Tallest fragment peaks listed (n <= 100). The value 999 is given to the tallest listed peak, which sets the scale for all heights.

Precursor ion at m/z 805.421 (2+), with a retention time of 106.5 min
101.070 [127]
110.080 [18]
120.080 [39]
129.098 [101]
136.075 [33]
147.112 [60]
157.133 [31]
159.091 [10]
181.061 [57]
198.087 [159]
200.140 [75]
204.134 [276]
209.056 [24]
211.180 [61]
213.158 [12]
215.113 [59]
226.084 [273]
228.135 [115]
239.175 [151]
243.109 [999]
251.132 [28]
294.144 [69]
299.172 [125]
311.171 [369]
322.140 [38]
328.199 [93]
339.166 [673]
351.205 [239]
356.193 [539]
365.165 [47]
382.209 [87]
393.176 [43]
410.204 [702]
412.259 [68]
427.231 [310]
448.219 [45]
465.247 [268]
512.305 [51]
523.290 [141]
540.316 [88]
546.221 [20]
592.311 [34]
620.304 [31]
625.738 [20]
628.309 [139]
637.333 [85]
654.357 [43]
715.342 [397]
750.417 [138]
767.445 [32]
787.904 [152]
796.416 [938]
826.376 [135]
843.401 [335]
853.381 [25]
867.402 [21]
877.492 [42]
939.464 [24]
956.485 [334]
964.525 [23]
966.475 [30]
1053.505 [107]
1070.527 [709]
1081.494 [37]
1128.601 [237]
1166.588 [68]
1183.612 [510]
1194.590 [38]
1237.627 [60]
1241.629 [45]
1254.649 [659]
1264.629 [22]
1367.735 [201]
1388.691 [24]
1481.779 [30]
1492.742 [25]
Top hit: QNIALNLQSYNFGK [99%]
PTMs: none | Cleavages seen: 13 of 13 | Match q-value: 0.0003 | Species: Heligmosomoides polygyrus | Stretches of unproven order: none
Peaks accounted for:
147.112 → y1 +K
204.134 → y2 +G
351.205 → y3 +F
465.247 → y4 +N
628.309 → y5 +Y
715.342 → y6 +S
843.401 → y7 +Q
956.485 → y8 +L
1070.527 → y9 +N
1183.612 → y10 +L
592.311 → y10^2
1254.649 → y11 +A
1367.735 → y12 +I
1481.779 → y13 +N
243.109 → b2 +QN
356.193 → b3 +I
427.231 → b4 +A
540.316 → b5 +L
654.357 → b6 +N
767.445 → b7 +L
448.219 → y4-17
826.376 → y7-17
939.464 → y8-17
1053.505 → y9-17
1166.588 → y10-17
1237.627 → y11-17
226.084 → b2-17
339.166 → b3-17
410.204 → b4-17
523.290 → b5-17
637.333 → b6-17
750.417 → b7-17
877.492 → b8-18
964.525 → b9-18
1241.629 → b11-18
1388.691 → b12-18
101.070 → a1
215.113 → a2
328.199 → a3
796.416 → p-18^2
200.140 → int(NI-28)
228.135 → int(NI)
299.172 → int(NIA)
412.259 → int(NIAL)
120.080 → Imm-F
136.075 → Imm-Y

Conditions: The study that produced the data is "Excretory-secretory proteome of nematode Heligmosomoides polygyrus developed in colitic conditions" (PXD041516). Sample from Heligmosomoides polygyrus bakeri. Sample details: material: excretory-secretory products; time: L4 stage (6 days post infection). The enzyme used for digestion was trypsin. MS used: LTQ Orbitrap Elite.